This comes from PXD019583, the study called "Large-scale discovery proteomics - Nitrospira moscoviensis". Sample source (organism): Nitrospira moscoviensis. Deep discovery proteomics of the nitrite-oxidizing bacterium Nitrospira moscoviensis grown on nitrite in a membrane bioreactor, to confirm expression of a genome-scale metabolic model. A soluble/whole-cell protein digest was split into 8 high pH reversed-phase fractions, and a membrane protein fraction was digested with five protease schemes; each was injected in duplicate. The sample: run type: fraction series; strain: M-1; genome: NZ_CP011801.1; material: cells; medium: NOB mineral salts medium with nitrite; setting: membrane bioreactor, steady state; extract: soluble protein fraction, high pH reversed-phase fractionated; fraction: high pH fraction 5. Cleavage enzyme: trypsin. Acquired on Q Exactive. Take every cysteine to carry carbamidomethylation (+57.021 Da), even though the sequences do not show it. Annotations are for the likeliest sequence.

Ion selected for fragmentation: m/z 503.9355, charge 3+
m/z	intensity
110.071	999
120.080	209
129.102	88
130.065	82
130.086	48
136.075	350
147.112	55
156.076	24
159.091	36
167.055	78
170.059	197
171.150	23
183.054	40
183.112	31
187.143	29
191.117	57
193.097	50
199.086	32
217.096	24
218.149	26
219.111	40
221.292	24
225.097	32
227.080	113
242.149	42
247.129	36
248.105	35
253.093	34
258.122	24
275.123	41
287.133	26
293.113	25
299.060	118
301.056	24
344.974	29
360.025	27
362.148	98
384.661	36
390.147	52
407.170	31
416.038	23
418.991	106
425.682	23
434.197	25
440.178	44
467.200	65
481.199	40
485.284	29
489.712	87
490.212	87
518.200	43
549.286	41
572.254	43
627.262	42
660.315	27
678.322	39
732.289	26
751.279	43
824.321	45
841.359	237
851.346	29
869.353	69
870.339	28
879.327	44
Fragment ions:
129.10	y1-H2O
130.09	y1-NH3
136.08	Y immonium
147.11	y1
159.09	W immonium
218.15	y2
485.28	b4
549.29	y5
660.32	y6-H2O
678.32	y6
Ranking:
  KVWAIAYETTEAK (confidence 0.90)
Modifications: none | Formula: C70H108N16O21 | Bond coverage: 5 of 12 | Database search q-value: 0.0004 | Species: Nitrospira moscoviensis | Measured neutral mass: 1508.785 Da | Stretches of unproven order: K1-A4, I5-Y7, T9-E11